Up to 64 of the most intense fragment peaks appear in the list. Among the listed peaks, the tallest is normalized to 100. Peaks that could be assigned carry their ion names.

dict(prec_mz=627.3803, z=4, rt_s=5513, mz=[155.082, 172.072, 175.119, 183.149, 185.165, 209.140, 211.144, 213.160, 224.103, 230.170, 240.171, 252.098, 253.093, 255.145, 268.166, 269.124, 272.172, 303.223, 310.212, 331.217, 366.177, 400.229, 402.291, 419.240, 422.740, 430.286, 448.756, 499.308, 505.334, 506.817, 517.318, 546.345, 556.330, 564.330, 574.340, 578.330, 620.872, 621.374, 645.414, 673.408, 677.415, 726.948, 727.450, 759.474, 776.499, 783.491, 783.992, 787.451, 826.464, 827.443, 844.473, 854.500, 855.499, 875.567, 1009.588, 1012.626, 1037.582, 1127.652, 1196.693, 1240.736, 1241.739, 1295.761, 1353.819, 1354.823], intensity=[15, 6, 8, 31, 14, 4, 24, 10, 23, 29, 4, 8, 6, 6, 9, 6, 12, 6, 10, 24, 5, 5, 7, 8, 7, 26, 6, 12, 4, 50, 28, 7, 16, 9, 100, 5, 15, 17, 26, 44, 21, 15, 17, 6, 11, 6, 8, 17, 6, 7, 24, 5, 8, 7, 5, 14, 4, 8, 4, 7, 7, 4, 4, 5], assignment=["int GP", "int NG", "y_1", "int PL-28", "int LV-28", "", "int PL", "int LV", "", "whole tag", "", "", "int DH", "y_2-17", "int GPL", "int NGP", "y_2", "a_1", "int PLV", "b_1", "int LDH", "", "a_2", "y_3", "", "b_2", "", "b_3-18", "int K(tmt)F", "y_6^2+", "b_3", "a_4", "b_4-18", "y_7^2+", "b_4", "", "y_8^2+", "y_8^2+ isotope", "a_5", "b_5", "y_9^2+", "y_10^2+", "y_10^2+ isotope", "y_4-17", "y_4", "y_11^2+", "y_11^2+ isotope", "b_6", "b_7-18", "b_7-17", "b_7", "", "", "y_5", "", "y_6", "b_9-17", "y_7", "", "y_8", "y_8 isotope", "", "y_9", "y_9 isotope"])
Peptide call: (tmt)-TVSGVNGPLVILDHVK(tmt)FPR
Confidence: 0.99
Could also be: nothing close
Chemical formula: C110[13C]8H194N28[15N]2O29 | Bond coverage: 18 of 18 | Protein match: V-type proton ATPase subunit B, brain isoform (Atp6v1b2, P62814) | Organism: Mus musculus | Measured neutral mass: 2505.492 Da

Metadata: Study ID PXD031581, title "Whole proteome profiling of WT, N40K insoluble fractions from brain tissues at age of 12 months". Organism of origin: Mus musculus. Sample conditions: run type: fraction series; material: hippocampus; time: 12 months of age; extract: RIPA-insoluble fraction (8 M urea, 2% SDS); tmt mix: wild type and N40K transgenic; fraction: 34. Protein digestion was performed with trypsin. Acquisition details: instrument Q Exactive HF, fragmentation HCD.